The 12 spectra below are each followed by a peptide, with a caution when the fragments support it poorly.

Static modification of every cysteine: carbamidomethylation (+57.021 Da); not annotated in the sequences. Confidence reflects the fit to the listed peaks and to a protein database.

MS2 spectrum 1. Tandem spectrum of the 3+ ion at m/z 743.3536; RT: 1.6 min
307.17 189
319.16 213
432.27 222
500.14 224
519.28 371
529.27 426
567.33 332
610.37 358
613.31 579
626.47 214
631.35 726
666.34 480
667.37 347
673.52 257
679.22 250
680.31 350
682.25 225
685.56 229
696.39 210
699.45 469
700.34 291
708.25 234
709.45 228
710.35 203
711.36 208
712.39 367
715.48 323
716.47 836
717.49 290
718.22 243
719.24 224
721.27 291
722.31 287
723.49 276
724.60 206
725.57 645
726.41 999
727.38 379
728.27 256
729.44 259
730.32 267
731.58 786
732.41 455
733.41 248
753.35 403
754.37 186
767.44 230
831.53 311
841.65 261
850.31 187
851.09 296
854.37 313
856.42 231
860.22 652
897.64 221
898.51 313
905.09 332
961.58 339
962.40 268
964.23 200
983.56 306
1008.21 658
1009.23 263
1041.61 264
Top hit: VGAGPFPTELFDE[+14.0157]TGEFLCK
Confidence in the match: 0.15
Next best: VGAGPFPTELFD[+14.0157]ETGEFLCK (confidence 0.10); VGAGPFPTE[+14.0157]LFDETGEFLCK (confidence 0.10)
The doubt is over which residue is modified.
Peak annotations for the leading candidate:
307.17 189 y2
319.16 213 none
432.27 222 none
500.14 224 none
519.28 371 none
529.27 426 b6
567.33 332 y4
610.37 358 none
613.31 579 none
626.47 214 b7
631.35 726 none
666.34 480 none
667.37 347 none
673.52 257 none
679.22 250 none
680.31 350 none
682.25 225 none
685.56 229 none
696.39 210 y5
699.45 469 none
700.34 291 none
708.25 234 none
709.45 228 none
710.35 203 none
711.36 208 none
712.39 367 none
715.48 323 none
716.47 836 none
717.49 290 none
718.22 243 none
719.24 224 none
721.27 291 none
722.31 287 none
723.49 276 none
724.60 206 none
725.57 645 none
726.41 999 none
727.38 379 none
728.27 256 none
729.44 259 b14-H2O^2
730.32 267 none
731.58 786 none
732.41 455 none
733.41 248 none
753.35 403 y6
754.37 186 y6+i
767.44 230 none
831.53 311 b16^2
841.65 261 none
850.31 187 y14^2
851.09 296 none
854.37 313 y7
856.42 231 b9
860.22 652 none
897.64 221 none
898.51 313 none
905.09 332 b17^2
961.58 339 b18^2
962.40 268 none
964.23 200 none
983.56 306 none
1008.21 658 none
1009.23 263 none
1041.61 264 b19^2

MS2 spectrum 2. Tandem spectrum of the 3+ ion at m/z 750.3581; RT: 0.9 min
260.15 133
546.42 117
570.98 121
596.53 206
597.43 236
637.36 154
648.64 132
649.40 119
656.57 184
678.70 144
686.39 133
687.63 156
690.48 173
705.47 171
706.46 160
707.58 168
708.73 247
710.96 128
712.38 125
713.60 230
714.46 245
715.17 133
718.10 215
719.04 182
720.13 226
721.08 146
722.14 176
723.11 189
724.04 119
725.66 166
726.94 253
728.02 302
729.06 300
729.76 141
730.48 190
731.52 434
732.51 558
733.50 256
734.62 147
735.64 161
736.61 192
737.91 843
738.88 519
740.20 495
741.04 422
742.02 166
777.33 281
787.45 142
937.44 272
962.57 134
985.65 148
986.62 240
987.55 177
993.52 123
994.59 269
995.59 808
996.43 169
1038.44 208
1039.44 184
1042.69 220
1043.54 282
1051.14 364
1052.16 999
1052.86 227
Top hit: GIH[+15.9949]PNYVEITATCSCGNVIK
Confidence in the match: 0.20
Next best: GIHP[+15.9949]NYVEITATCSCGNVIK (confidence 0.20)
The doubt is over which residue is modified.
Peak annotations for the leading candidate:
260.15 133 y2
546.42 117 none
570.98 121 b10^2
596.53 206 none
597.43 236 none
637.36 154 none
648.64 132 none
649.40 119 none
656.57 184 none
678.70 144 none
686.39 133 none
687.63 156 none
690.48 173 y6
705.47 171 none
706.46 160 none
707.58 168 none
708.73 247 none
710.96 128 none
712.38 125 none
713.60 230 none
714.46 245 none
715.17 133 none
718.10 215 none
719.04 182 none
720.13 226 none
721.08 146 none
722.14 176 none
723.11 189 none
724.04 119 none
725.66 166 none
726.94 253 y13^2
728.02 302 b13-H2O^2
729.06 300 none
729.76 141 none
730.48 190 none
731.52 434 y19^3
732.51 558 none
733.50 256 none
734.62 147 none
735.64 161 none
736.61 192 none
737.91 843 none
738.88 519 none
740.20 495 none
741.04 422 none
742.02 166 none
777.33 281 y7
787.45 142 none
937.44 272 y8
962.57 134 none
985.65 148 none
986.62 240 none
987.55 177 none
993.52 123 none
994.59 269 none
995.59 808 b18^2
996.43 169 none
1038.44 208 y9
1039.44 184 none
1042.69 220 none
1043.54 282 none
1051.14 364 none
1052.16 999 b19^2
1052.86 227 none

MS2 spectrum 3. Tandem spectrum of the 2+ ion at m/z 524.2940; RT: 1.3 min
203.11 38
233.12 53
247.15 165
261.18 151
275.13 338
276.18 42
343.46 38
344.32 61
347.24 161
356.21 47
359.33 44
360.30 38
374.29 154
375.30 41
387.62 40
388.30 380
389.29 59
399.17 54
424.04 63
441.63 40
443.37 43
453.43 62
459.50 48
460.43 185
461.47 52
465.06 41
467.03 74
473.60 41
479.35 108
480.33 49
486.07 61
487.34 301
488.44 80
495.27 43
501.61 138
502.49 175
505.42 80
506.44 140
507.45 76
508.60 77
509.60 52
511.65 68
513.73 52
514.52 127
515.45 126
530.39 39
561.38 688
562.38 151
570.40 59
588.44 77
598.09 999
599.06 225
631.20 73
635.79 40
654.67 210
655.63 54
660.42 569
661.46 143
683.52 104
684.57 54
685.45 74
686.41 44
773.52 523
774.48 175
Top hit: [+26.0157]-TFLVTIGDR
Confidence in the match: 0.80
Peak annotations:
203.11 38 none
233.12 53 none
247.15 165 a2
261.18 151 none
275.13 338 b2
276.18 42 none
343.46 38 none
344.32 61 none
347.24 161 y3
356.21 47 none
359.33 44 none
360.30 38 none
374.29 154 none
375.30 41 none
387.62 40 none
388.30 380 b3
389.29 59 b3+i
399.17 54 none
424.04 63 none
441.63 40 none
443.37 43 y4-NH3
453.43 62 none
459.50 48 none
460.43 185 y4
461.47 52 y4+i
465.06 41 none
467.03 74 none
473.60 41 none
479.35 108 none
480.33 49 none
486.07 61 none
487.34 301 b4
488.44 80 b4+i
495.27 43 none
501.61 138 none
502.49 175 none
505.42 80 none
506.44 140 none
507.45 76 none
508.60 77 none
509.60 52 none
511.65 68 none
513.73 52 none
514.52 127 none
515.45 126 none
530.39 39 none
561.38 688 y5
562.38 151 y5+i
570.40 59 b5-H2O
588.44 77 b5
598.09 999 none
599.06 225 none
631.20 73 none
635.79 40 none
654.67 210 none
655.63 54 none
660.42 569 y6
661.46 143 y6+i
683.52 104 b6-H2O
684.57 54 b6-H2O+i
685.45 74 none
686.41 44 none
773.52 523 y7
774.48 175 y7+i

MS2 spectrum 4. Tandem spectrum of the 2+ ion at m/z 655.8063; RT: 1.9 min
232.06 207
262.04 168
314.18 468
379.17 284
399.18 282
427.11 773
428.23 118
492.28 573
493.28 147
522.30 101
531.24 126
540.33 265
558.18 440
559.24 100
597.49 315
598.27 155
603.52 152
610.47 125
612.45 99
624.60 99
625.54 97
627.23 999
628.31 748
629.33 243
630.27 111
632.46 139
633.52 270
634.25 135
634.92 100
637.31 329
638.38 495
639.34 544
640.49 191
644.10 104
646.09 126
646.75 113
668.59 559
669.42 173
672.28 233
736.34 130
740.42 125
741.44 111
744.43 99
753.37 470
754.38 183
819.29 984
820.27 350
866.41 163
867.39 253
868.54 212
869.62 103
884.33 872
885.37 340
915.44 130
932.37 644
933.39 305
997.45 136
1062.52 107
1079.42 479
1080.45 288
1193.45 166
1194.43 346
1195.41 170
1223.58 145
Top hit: [+26.0157]-DGDIMNFLFNV
Confidence in the match: 0.85
Peak annotations:
232.06 207 y2
262.04 168 none
314.18 468 b3
379.17 284 y3
399.18 282 a4
427.11 773 b4
428.23 118 b4+i
492.28 573 y4
493.28 147 y4+i
522.30 101 none
531.24 126 none
540.33 265 none
558.18 440 b5
559.24 100 b5+i
597.49 315 none
598.27 155 none
603.52 152 none
610.47 125 none
612.45 99 none
624.60 99 none
625.54 97 none
627.23 999 none
628.31 748 none
629.33 243 none
630.27 111 none
632.46 139 none
633.52 270 none
634.25 135 none
634.92 100 none
637.31 329 none
638.38 495 none
639.34 544 y5
640.49 191 y5+i
644.10 104 none
646.09 126 none
646.75 113 precursor-H2O^2
668.59 559 none
669.42 173 none
672.28 233 b6
736.34 130 y6-NH3
740.42 125 none
741.44 111 none
744.43 99 none
753.37 470 y6
754.38 183 y6+i
819.29 984 b7
820.27 350 b7+i
866.41 163 y7-H2O
867.39 253 y7-NH3
868.54 212 none
869.62 103 none
884.33 872 y7
885.37 340 y7+i
915.44 130 b8-NH3
932.37 644 b8
933.39 305 b8+i
997.45 136 y8
1062.52 107 none
1079.42 479 b9
1080.45 288 b9+i
1193.45 166 b10
1194.43 346 none
1195.41 170 none
1223.58 145 none

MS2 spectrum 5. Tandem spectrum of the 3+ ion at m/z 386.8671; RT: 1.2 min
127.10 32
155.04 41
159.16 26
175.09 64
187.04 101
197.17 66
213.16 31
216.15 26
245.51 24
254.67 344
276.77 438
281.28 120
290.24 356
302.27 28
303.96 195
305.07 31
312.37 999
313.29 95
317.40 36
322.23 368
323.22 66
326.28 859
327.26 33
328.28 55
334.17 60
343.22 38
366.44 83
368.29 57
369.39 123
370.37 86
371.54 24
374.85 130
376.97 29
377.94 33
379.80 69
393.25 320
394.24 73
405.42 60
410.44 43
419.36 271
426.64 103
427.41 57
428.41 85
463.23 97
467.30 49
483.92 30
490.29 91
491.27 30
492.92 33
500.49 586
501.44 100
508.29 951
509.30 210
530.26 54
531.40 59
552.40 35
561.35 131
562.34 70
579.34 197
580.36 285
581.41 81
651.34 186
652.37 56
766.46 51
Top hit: IW[+3.9949]YIADAFR
Confidence in the match: 0.90
Peak annotations:
127.10 32 none
155.04 41 none
159.16 26 none
175.09 64 y1
187.04 101 none
197.17 66 y3^2
213.16 31 none
216.15 26 none
245.51 24 none
254.67 344 y4^2
276.77 438 none
281.28 120 y5-H2O^2
290.24 356 y5^2
302.27 28 none
303.96 195 none
305.07 31 none
312.37 999 none
313.29 95 none
317.40 36 none
322.23 368 y2
323.22 66 none
326.28 859 b5^2
327.26 33 none
328.28 55 none
334.17 60 none
343.22 38 none
366.44 83 none
368.29 57 none
369.39 123 none
370.37 86 none
371.54 24 none
374.85 130 b6-H2O^2
376.97 29 none
377.94 33 none
379.80 69 none
393.25 320 y3
394.24 73 y3+i
405.42 60 none
410.44 43 none
419.36 271 b7^2 or y7-H2O^2
426.64 103 none
427.41 57 none
428.41 85 y7^2
463.23 97 none
467.30 49 b3
483.92 30 none
490.29 91 y4-H2O
491.27 30 none
492.92 33 b8^2
500.49 586 none
501.44 100 none
508.29 951 y4
509.30 210 y4+i
530.26 54 none
531.40 59 none
552.40 35 none
561.35 131 y5-H2O
562.34 70 none
579.34 197 y5
580.36 285 b4
581.41 81 b4+i
651.34 186 b5
652.37 56 b5+i
766.46 51 b6

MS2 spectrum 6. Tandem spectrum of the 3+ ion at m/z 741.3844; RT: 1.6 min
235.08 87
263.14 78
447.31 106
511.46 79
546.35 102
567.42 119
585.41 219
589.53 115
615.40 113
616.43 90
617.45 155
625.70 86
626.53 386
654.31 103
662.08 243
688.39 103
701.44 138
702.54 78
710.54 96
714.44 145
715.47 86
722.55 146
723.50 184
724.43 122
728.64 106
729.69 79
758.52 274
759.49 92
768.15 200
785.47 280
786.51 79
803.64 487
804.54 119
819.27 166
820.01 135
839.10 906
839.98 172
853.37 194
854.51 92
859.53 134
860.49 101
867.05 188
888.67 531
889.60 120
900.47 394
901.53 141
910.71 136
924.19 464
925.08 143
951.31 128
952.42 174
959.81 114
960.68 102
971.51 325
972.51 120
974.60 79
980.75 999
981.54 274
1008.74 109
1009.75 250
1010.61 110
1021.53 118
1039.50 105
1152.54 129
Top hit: YVLAVAADQ[+0.9840]LPLFDELCKR
Confidence in the match: 0.85
Peak annotations:
235.08 87 a2
263.14 78 b2
447.31 106 b4
511.46 79 none
546.35 102 b5
567.42 119 none
585.41 219 none
589.53 115 y9^2
615.40 113 none
616.43 90 none
617.45 155 b6
625.70 86 none
626.53 386 none
654.31 103 y17^3
662.08 243 none
688.39 103 b7
701.44 138 none
702.54 78 none
710.54 96 y11^2
714.44 145 none
715.47 86 none
722.55 146 none
723.50 184 none
724.43 122 none
728.64 106 none
729.69 79 none
758.52 274 none
759.49 92 none
768.15 200 y12^2
785.47 280 b8-H2O
786.51 79 b8-H2O+i
803.64 487 y13^2
804.54 119 none
819.27 166 none
820.01 135 none
839.10 906 y14^2
839.98 172 none
853.37 194 none
854.51 92 none
859.53 134 none
860.49 101 none
867.05 188 none
888.67 531 y15^2
889.60 120 none
900.47 394 none
901.53 141 none
910.71 136 none
924.19 464 y16^2
925.08 143 none
951.31 128 none
952.42 174 none
959.81 114 none
960.68 102 none
971.51 325 y17-H2O^2
972.51 120 none
974.60 79 none
980.75 999 y17^2
981.54 274 none
1008.74 109 none
1009.75 250 none
1010.61 110 none
1021.53 118 none
1039.50 105 none
1152.54 129 none

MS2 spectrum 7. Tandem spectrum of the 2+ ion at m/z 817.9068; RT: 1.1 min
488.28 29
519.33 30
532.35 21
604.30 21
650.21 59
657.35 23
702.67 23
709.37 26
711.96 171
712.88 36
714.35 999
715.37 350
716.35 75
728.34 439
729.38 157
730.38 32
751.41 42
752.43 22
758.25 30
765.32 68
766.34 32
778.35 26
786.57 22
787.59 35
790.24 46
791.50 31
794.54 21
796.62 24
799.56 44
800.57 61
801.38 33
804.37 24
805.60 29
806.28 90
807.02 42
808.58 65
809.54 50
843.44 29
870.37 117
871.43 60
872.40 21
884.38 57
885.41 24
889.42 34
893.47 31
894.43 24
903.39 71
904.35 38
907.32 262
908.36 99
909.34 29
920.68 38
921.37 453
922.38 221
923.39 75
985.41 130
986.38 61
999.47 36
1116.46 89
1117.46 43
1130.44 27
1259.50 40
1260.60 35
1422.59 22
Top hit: VLYE[+14.0157]MDGVPEELAR
Confidence in the match: 0.90
Peak annotations:
488.28 29 y4
519.33 30 b4
532.35 21 none
604.30 21 none
650.21 59 b5
657.35 23 none
702.67 23 none
709.37 26 none
711.96 171 y12^2
712.88 36 none
714.35 999 y6
715.37 350 y6+i
716.35 75 none
728.34 439 none
729.38 157 none
730.38 32 none
751.41 42 none
752.43 22 none
758.25 30 none
765.32 68 b6
766.34 32 b6+i
778.35 26 none
786.57 22 none
787.59 35 none
790.24 46 none
791.50 31 none
794.54 21 none
796.62 24 none
799.56 44 none
800.57 61 none
801.38 33 none
804.37 24 b7-H2O
805.60 29 none
806.28 90 none
807.02 42 none
808.58 65 none
809.54 50 none
843.44 29 none
870.37 117 y8
871.43 60 y8+i
872.40 21 none
884.38 57 none
885.41 24 none
889.42 34 none
893.47 31 none
894.43 24 none
903.39 71 b8-H2O
904.35 38 b8-H2O+i
907.32 262 none
908.36 99 none
909.34 29 none
920.68 38 none
921.37 453 b8
922.38 221 b8+i
923.39 75 none
985.41 130 y9
986.38 61 y9+i
999.47 36 none
1116.46 89 y10
1117.46 43 y10+i
1130.44 27 none
1259.50 40 y11
1260.60 35 y11+i
1422.59 22 y12

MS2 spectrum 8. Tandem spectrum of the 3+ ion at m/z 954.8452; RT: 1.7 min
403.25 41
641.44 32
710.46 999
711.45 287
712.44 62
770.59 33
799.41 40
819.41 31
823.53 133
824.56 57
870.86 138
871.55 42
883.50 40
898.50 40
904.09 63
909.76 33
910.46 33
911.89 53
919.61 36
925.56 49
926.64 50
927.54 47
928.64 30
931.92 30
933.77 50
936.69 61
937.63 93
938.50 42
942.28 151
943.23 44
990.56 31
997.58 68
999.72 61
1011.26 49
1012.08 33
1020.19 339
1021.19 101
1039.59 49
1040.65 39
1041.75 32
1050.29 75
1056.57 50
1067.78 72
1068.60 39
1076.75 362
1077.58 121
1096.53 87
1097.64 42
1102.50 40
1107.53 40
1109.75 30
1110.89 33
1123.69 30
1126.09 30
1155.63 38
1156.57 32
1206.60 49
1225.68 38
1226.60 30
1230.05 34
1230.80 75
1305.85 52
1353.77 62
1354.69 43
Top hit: SLAAQAVEQVVEQGQSLSNVLPPLQQK selected as M+1
Confidence in the match: 0.80
Peak annotations:
403.25 41 y3
641.44 32 b7
710.46 999 y6
711.45 287 y6+i
712.44 62 none
770.59 33 none
799.41 40 none
819.41 31 none
823.53 133 y7
824.56 57 y7+i
870.86 138 none
871.55 42 none
883.50 40 y16^2
898.50 40 b9
904.09 63 none
909.76 33 none
910.46 33 none
911.89 53 none
919.61 36 none
925.56 49 none
926.64 50 none
927.54 47 none
928.64 30 none
931.92 30 none
933.77 50 none
936.69 61 none
937.63 93 none
938.50 42 none
942.28 151 none
943.23 44 none
990.56 31 none
997.58 68 b10
999.72 61 none
1011.26 49 none
1012.08 33 none
1020.19 339 b20^2
1021.19 101 none
1039.59 49 none
1040.65 39 none
1041.75 32 none
1050.29 75 none
1056.57 50 none
1067.78 72 none
1068.60 39 none
1076.75 362 b21^2
1077.58 121 none
1096.53 87 b11
1097.64 42 b11+i
1102.50 40 none
1107.53 40 none
1109.75 30 none
1110.89 33 none
1123.69 30 y10
1126.09 30 none
1155.63 38 none
1156.57 32 none
1206.60 49 none
1225.68 38 b12
1226.60 30 b12+i
1230.05 34 none
1230.80 75 none
1305.85 52 y12-H2O
1353.77 62 b13
1354.69 43 b13+i

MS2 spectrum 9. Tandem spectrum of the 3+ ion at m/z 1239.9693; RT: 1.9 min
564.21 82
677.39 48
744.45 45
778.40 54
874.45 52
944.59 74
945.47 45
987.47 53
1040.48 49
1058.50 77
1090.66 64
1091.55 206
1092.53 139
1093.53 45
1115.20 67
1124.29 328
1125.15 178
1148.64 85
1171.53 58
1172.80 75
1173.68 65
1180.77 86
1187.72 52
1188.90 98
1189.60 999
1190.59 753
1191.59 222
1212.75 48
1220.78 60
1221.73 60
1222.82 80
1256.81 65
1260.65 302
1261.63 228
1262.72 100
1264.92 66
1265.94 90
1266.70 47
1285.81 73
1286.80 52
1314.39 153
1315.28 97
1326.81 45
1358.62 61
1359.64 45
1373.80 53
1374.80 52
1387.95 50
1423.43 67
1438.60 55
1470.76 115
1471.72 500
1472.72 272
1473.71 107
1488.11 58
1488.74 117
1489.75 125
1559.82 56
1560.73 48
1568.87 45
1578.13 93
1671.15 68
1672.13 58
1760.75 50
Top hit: KASQN[+0.9840]TIEAFGPLLPEFLGGSADLAPSNLTLWSGSK
Confidence in the match: 0.55
Next best: KASQ[+0.9840]NTIEAFGPLLPEFLGGSADLAPSNLTLWSGSK (confidence 0.40)
The doubt is over which residue is modified.
Peak annotations for the leading candidate:
564.21 82 y5
677.39 48 y6
744.45 45 b7
778.40 54 y7
874.45 52 y8-NH3
944.59 74 b9
945.47 45 b9+i
987.47 53 y9-H2O
1040.48 49 none
1058.50 77 none
1090.66 64 none
1091.55 206 b10
1092.53 139 y10
1093.53 45 y10+i
1115.20 67 none
1124.29 328 y22^2
1125.15 178 none
1148.64 85 b11
1171.53 58 none
1172.80 75 none
1173.68 65 none
1180.77 86 y23^2
1187.72 52 none
1188.90 98 none
1189.60 999 y11
1190.59 753 y11+i
1191.59 222 none
1212.75 48 none
1220.78 60 none
1221.73 60 none
1222.82 80 none
1256.81 65 none
1260.65 302 y12
1261.63 228 y12+i
1262.72 100 none
1264.92 66 none
1265.94 90 none
1266.70 47 none
1285.81 73 y25^2
1286.80 52 none
1314.39 153 y26^2
1315.28 97 none
1326.81 45 none
1358.62 61 b13
1359.64 45 b13+i
1373.80 53 y13
1374.80 52 y13+i
1387.95 50 y27^2
1423.43 67 y28^2
1438.60 55 none
1470.76 115 b29^2 or y14-H2O
1471.72 500 b14
1472.72 272 b14+i
1473.71 107 none
1488.11 58 none
1488.74 117 y14
1489.75 125 y14+i
1559.82 56 y15
1560.73 48 y15+i
1568.87 45 none
1578.13 93 b31^2
1671.15 68 none
1672.13 58 none
1760.75 50 y18

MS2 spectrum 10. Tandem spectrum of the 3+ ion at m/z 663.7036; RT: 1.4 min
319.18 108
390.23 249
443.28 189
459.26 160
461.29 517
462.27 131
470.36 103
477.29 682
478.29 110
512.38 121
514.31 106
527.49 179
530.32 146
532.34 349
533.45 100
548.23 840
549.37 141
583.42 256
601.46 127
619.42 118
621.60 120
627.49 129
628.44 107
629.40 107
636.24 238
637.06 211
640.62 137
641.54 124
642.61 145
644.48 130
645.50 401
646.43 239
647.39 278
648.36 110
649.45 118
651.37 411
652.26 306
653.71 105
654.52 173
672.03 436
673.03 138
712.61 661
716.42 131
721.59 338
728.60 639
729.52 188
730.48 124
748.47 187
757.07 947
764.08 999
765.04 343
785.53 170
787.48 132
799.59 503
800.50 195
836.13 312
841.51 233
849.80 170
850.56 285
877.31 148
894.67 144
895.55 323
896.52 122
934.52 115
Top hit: LDILKPAPFVFTVAGTN[+0.9840]GK
Confidence in the match: 0.85
Peak annotations:
319.18 108 y3
390.23 249 none
443.28 189 none
459.26 160 y5-H2O
461.29 517 none
462.27 131 none
470.36 103 none
477.29 682 y5
478.29 110 y5+i
512.38 121 none
514.31 106 none
527.49 179 none
530.32 146 y6-H2O
532.34 349 none
533.45 100 none
548.23 840 y6
549.37 141 y6+i
583.42 256 b5
601.46 127 none
619.42 118 none
621.60 120 b11^2
627.49 129 none
628.44 107 none
629.40 107 y7-H2O
636.24 238 none
637.06 211 none
640.62 137 none
641.54 124 none
642.61 145 none
644.48 130 none
645.50 401 none
646.43 239 none
647.39 278 y7
648.36 110 y7+i
649.45 118 none
651.37 411 none
652.26 306 none
653.71 105 none
654.52 173 none
672.03 436 b12^2
673.03 138 none
712.61 661 b13-H2O^2
716.42 131 none
721.59 338 b13^2
728.60 639 none
729.52 188 none
730.48 124 none
748.47 187 y8
757.07 947 b14^2
764.08 999 none
765.04 343 none
785.53 170 b15^2
787.48 132 none
799.59 503 none
800.50 195 none
836.13 312 b16^2
841.51 233 none
849.80 170 none
850.56 285 none
877.31 148 none
894.67 144 none
895.55 323 y9
896.52 122 y9+i
934.52 115 none

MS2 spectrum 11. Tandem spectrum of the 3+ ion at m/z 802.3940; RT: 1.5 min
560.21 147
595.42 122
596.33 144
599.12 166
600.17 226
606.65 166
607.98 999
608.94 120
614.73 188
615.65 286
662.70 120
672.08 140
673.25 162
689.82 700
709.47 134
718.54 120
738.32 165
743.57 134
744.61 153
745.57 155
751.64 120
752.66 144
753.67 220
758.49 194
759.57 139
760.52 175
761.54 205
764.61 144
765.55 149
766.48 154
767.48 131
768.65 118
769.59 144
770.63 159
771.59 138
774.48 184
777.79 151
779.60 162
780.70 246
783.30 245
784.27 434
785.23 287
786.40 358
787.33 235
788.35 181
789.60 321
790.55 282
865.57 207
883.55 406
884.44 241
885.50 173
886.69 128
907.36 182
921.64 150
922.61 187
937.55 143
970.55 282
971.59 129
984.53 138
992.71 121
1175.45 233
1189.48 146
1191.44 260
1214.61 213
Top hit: GNDM[+15.9949]ISHLYQPM[+31.9898]SPSVLNLIK
Confidence in the match: 0.35
Peak annotations:
560.21 147 none
595.42 122 none
596.33 144 none
599.12 166 none
600.17 226 none
606.65 166 none
607.98 999 none
608.94 120 none
614.73 188 none
615.65 286 none
662.70 120 none
672.08 140 none
673.25 162 none
689.82 700 none
709.47 134 none
718.54 120 b12^2
738.32 165 none
743.57 134 none
744.61 153 none
745.57 155 none
751.64 120 none
752.66 144 none
753.67 220 none
758.49 194 none
759.57 139 none
760.52 175 none
761.54 205 y13^2
764.61 144 none
765.55 149 none
766.48 154 none
767.48 131 none
768.65 118 none
769.59 144 none
770.63 159 none
771.59 138 none
774.48 184 none
777.79 151 none
779.60 162 none
780.70 246 none
783.30 245 none
784.27 434 none
785.23 287 none
786.40 358 y7
787.33 235 y7+i
788.35 181 none
789.60 321 none
790.55 282 none
865.57 207 none
883.55 406 y8
884.44 241 none
885.50 173 none
886.69 128 none
907.36 182 none
921.64 150 none
922.61 187 none
937.55 143 none
970.55 282 y9
971.59 129 y9+i
984.53 138 none
992.71 121 none
1175.45 233 b10
1189.48 146 none
1191.44 260 none
1214.61 213 none

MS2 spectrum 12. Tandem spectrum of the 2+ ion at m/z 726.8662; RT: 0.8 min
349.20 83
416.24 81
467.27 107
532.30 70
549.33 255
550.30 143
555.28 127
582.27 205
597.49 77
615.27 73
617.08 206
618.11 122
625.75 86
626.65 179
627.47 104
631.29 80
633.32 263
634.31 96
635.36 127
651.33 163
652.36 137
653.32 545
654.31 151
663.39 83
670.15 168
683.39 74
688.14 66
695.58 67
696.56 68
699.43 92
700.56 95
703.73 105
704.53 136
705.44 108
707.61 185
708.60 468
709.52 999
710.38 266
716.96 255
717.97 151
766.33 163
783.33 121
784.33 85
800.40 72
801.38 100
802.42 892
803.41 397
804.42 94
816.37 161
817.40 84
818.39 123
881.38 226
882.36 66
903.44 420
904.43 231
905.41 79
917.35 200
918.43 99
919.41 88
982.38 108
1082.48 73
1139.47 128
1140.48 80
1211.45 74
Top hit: unidentified

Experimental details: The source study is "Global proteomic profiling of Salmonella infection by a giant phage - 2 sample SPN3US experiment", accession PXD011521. The study profiles the proteome of Salmonella enterica serovar Typhimurium cells infected with the giant phage SPN3US. It compares them with an uninfected culture at 20 minutes post infection. Each sample's gel lane was cut into six slices that were analysed separately. Enzyme: trypsin. What were the spectra measured on? LTQ Orbitrap Velos. Fragments were measured at unit resolution, so match them within 0.5 m/z.